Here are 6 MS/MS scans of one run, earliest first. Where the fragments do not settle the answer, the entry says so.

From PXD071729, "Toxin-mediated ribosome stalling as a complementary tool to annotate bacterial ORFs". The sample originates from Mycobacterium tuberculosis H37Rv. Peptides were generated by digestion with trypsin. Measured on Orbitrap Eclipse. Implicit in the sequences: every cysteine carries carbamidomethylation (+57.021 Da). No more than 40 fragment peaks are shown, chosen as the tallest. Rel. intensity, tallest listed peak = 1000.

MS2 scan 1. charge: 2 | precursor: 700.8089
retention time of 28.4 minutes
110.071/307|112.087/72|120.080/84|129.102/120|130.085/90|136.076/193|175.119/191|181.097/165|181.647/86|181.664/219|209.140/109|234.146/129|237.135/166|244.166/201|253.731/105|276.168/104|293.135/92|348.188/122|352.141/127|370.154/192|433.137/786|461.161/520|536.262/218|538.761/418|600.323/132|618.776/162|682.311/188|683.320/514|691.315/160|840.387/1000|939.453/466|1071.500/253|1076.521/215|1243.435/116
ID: YCHVGTGNYNSK selected as M+1
Estimated probability: 0.99
Modified residues: only the fixed ones | Monoisotopic mass: 1398.5986 Da | Intensity explained: 59% | Backbone bonds with an ion: 7 of 11 | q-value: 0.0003 | Species: Mycobacterium tuberculosis
Labelled peaks:
110.071/307 immonium H|112.087/72 ?|120.080/84 ?|129.102/120 y1-H2O|130.085/90 y1-NH3|136.076/193 immonium Y|175.119/191 ?|181.097/165 ?|181.647/86 ?|181.664/219 ?|209.140/109 internal HV-CO|234.146/129 y2|237.135/166 internal HV|244.166/201 ?|253.731/105 ?|276.168/104 ?|293.135/92 ?|348.188/122 y3|352.141/127 ?|370.154/192 ?|433.137/786 ?|461.161/520 b3|536.262/218 ?|538.761/418 y10++|600.323/132 ?|618.776/162 y11++|682.311/188 y6|683.320/514 y6 M+1|691.315/160 ?|840.387/1000 y8|939.453/466 y9|1071.500/253 ?|1076.521/215 y10|1243.435/116 ?

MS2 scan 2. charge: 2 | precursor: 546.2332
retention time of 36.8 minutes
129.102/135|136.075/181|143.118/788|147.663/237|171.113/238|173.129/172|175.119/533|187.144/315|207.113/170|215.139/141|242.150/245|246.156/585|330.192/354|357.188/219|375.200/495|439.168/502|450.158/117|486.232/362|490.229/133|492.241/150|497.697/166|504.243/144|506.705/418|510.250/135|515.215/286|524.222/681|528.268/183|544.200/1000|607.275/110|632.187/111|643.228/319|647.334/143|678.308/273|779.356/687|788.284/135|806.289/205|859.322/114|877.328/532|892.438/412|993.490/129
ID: TIAYDEEAR and an aluminium ion in place of three protons (+23.958 Da), position not fixed by the fragments
Estimated probability: 0.90
Species: Mycobacterium tuberculosis
Labelled peaks:
129.102/135 ?|136.075/181 immonium Y|143.118/788 ?|147.663/237 ?|171.113/238 ?|173.129/172 ?|175.119/533 y1|187.144/315 a2|207.113/170 ?|215.139/141 b2|242.150/245 ?|246.156/585 y2|330.192/354 ?|357.188/219 y3-H2O|375.200/495 y3|439.168/502 y7++|450.158/117 ?|486.232/362 y4-H2O|490.229/133 ?|492.241/150 ?|497.697/166 ?|504.243/144 y4|506.705/418 ?|510.250/135 ?|515.215/286 ?|524.222/681 ?|528.268/183 ?|544.200/1000 ?|607.275/110 ?|632.187/111 ?|643.228/319 y5|647.334/143 ?|678.308/273 ?|779.356/687 ?|788.284/135 y6-H2O|806.289/205 y6|859.322/114 y7-H2O|877.328/532 y7|892.438/412 ?|993.490/129 ?

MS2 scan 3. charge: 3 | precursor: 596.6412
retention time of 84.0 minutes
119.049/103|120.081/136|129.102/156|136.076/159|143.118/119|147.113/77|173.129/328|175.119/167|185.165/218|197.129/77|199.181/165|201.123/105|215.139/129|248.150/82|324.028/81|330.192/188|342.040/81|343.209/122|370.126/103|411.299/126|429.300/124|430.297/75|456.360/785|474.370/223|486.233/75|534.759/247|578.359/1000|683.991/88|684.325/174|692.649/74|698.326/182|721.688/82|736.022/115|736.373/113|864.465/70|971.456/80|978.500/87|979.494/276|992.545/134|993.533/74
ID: ELLSYLPPNNSTDAPR selected as M+1
Estimated probability: 0.60
Labelled peaks:
119.049/103 ?|120.081/136 ?|129.102/156 ?|136.076/159 immonium Y|143.118/119 ?|147.113/77 ?|173.129/328 ?|175.119/167 y1|185.165/218 ?|197.129/77 ?|199.181/165 ?|201.123/105 ?|215.139/129 a2|248.150/82 ?|324.028/81 ?|330.192/188 ?|342.040/81 ?|343.209/122 y3|370.126/103 ?|411.299/126 ?|429.300/124 ?|430.297/75 ?|456.360/785 ?|474.370/223 ?|486.233/75 y9++|534.759/247 y10++|578.359/1000 ?|683.991/88 ?|684.325/174 ?|692.649/74 ?|698.326/182 ?|721.688/82 ?|736.022/115 ?|736.373/113 ?|864.465/70 ?|971.456/80 y9|978.500/87 ?|979.494/276 ?|992.545/134 ?|993.533/74 ?

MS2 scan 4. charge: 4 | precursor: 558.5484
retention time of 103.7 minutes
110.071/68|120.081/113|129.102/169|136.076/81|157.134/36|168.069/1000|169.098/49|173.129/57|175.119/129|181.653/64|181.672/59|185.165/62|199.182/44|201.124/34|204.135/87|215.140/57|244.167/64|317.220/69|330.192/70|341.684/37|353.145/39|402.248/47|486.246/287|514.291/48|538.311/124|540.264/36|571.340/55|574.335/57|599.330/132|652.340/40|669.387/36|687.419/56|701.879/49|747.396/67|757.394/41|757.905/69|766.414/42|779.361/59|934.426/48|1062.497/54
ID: RGGTNLTQVLKDAESDEVLGK selected as M+1
Estimated probability: 0.90
Modified residues: none | Monoisotopic mass: 2229.1601 Da | Intensity explained: 28% | Backbone bonds with an ion: 8 of 20 | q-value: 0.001 | Species: Mycobacterium tuberculosis
Labelled peaks:
110.071/68 ?|120.081/113 ?|129.102/169 y1-H2O|136.076/81 ?|157.134/36 ?|168.069/1000 ?|169.098/49 ?|173.129/57 ?|175.119/129 ?|181.653/64 ?|181.672/59 ?|185.165/62 ?|199.182/44 ?|201.124/34 ?|204.135/87 y2|215.140/57 ?|244.167/64 ?|317.220/69 y3|330.192/70 ?|341.684/37 b7-H2O++|353.145/39 ?|402.248/47 ?|486.246/287 b5|514.291/48 ?|538.311/124 ?|540.264/36 ?|571.340/55 ?|574.335/57 ?|599.330/132 b6|652.340/40 y12++|669.387/36 ?|687.419/56 ?|701.879/49 y13++|747.396/67 y7|757.394/41 y14-NH3++|757.905/69 ?|766.414/42 ?|779.361/59 ?|934.426/48 ?|1062.497/54 y10

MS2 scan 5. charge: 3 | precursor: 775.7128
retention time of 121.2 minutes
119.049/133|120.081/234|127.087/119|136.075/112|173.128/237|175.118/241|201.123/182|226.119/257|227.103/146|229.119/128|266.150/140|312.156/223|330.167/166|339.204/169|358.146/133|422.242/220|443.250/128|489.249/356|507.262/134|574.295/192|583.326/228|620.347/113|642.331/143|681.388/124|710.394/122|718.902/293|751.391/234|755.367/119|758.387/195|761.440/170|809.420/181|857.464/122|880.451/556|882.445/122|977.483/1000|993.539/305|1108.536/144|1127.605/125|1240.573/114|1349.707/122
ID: LDTLMPQLTAMMPEMIQTMK selected as M+2
Estimated probability: 0.85
Modified residues: none | Monoisotopic mass: 2322.1166 Da | Intensity explained: 42% | Backbone bonds with an ion: 9 of 19 | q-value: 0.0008 | Species: Mycobacterium tuberculosis
Labelled peaks:
119.049/133 ?|120.081/234 ?|127.087/119 ?|136.075/112 ?|173.128/237 ?|175.118/241 ?|201.123/182 a2|226.119/257 ?|227.103/146 ?|229.119/128 b2|266.150/140 ?|312.156/223 b3-H2O|330.167/166 b3|339.204/169 internal PQL|358.146/133 internal MPE|422.242/220 ?|443.250/128 b4|489.249/356 y8++|507.262/134 y4|574.295/192 b5|583.326/228 ?|620.347/113 y5|642.331/143 internal PQLTAM|681.388/124 ?|710.394/122 ?|718.902/293 ?|751.391/234 y6|755.367/119 ?|758.387/195 ?|761.440/170 ?|809.420/181 ?|857.464/122 ?|880.451/556 ?|882.445/122 ?|977.483/1000 y8|993.539/305 ?|1108.536/144 y9|1127.605/125 ?|1240.573/114 ?|1349.707/122 ?

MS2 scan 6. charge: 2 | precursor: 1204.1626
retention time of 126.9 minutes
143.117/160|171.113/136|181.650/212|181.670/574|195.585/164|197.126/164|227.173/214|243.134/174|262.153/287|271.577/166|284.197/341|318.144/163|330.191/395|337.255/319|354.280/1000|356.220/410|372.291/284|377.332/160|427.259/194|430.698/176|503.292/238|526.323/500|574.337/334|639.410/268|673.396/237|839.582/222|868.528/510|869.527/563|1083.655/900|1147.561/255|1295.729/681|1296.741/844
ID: AVLIELLDDEPDPVTLVAQLSR selected as M+1
Estimated probability: 0.90
Modified residues: none | Monoisotopic mass: 2405.3054 Da | Intensity explained: 54% | Backbone bonds with an ion: 10 of 21 | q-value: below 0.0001 | Species: Mycobacterium tuberculosis
Labelled peaks:
143.117/160 a2|171.113/136 b2|181.650/212 ?|181.670/574 ?|195.585/164 ?|197.126/164 ?|227.173/214 ?|243.134/174 internal IE|262.153/287 y2|271.577/166 ?|284.197/341 b3|318.144/163 ?|330.191/395 ?|337.255/319 ?|354.280/1000 ?|356.220/410 internal LIE|372.291/284 ?|377.332/160 ?|427.259/194 ?|430.698/176 ?|503.292/238 y4|526.323/500 b5|574.337/334 y5|639.410/268 b6|673.396/237 y6|839.582/222 ?|868.528/510 ?|869.527/563 y8-H2O|1083.655/900 y10|1147.561/255 ?|1295.729/681 y12|1296.741/844 y12 M+1